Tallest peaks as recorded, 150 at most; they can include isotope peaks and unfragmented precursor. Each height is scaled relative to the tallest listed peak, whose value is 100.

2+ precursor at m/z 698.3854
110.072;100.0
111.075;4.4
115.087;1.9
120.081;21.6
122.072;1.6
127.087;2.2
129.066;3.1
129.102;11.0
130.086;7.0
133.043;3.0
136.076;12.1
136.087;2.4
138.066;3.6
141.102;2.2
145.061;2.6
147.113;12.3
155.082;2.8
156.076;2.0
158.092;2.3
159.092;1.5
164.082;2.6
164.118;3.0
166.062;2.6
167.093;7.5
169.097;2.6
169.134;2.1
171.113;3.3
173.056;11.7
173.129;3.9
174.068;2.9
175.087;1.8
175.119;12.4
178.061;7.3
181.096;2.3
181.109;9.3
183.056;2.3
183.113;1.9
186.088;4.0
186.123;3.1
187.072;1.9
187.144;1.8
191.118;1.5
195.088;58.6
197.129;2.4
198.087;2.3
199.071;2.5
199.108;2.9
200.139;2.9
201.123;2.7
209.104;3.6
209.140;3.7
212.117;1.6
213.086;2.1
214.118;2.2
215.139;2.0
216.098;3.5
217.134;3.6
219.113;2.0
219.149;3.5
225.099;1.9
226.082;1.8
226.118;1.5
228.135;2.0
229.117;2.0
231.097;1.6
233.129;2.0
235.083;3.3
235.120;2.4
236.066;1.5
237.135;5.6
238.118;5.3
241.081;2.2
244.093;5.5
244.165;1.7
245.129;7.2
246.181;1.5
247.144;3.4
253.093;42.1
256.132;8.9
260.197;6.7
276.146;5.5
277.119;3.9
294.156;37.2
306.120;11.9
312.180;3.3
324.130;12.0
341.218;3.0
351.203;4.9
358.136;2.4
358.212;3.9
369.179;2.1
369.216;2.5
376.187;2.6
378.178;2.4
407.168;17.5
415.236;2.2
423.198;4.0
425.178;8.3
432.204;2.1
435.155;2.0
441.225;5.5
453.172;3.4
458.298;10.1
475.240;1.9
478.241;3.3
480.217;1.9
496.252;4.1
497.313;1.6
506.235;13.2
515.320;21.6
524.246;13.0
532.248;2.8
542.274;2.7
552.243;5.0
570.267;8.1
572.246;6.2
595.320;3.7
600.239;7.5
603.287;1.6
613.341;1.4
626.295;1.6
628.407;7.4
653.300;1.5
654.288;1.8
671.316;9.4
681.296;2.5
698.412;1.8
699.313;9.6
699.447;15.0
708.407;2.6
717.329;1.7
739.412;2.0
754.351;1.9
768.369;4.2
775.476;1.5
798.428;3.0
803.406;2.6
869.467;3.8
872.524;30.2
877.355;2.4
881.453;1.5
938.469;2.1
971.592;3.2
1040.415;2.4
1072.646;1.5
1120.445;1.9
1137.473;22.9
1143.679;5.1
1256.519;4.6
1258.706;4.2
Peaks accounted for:
147.11 → y1
260.20 → y2
458.30 → y4
515.32 → y5
628.41 → y6
775.48 → y7
872.52 → y8
971.59 → y9
1072.65 → y10
1143.68 → y11
1258.71 → y12
253.09 → b2
324.13 → b3
425.18 → b4
524.25 → b5
768.37 → b7
881.45 → b8
441.23 → b8(2+)
938.47 → b9
129.10 → y1-H2O
130.09 → y1-NH3
497.31 → y5-H2O
235.08 → b2-H2O
306.12 → b3-H2O
407.17 → b4-H2O
506.24 → b5-H2O
603.29 → b6-H2O
225.10 → a2
496.25 → a5
127.09 → GP-CO internal
155.08 → GP internal
169.13 → VP-CO internal
171.11 → IG internal
173.13 → TV-CO internal
181.10 → PT-H2O internal
183.11 → TV-H2O internal
187.07 → DA internal
187.14 → TI-CO internal
197.13 → VP internal
199.11 → PT internal
201.12 → TV internal
215.14 → TI internal
217.13 → PF-CO internal
245.13 → PF internal
358.21 → PFI internal
369.22 → ATVP internal
415.24 → PFIG internal
110.07 → Imm-H
120.08 → Imm-F
111.08 → Imm-H+i
Potential peptides:
1. HDATVPFIGPTIK, very high, 99%
PTMs: none; Elemental formula: C65H102N16O18; Bonds covered: 11 of 12; Observed mass: 1394.756 Da

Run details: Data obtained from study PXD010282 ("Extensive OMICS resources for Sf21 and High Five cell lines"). The study's record names Spodoptera frugiperda and Trichoplusia ni. Proteins were proteolysed with trypsin. Fragments with a clear isotope pattern were recalculated as singly charged ions.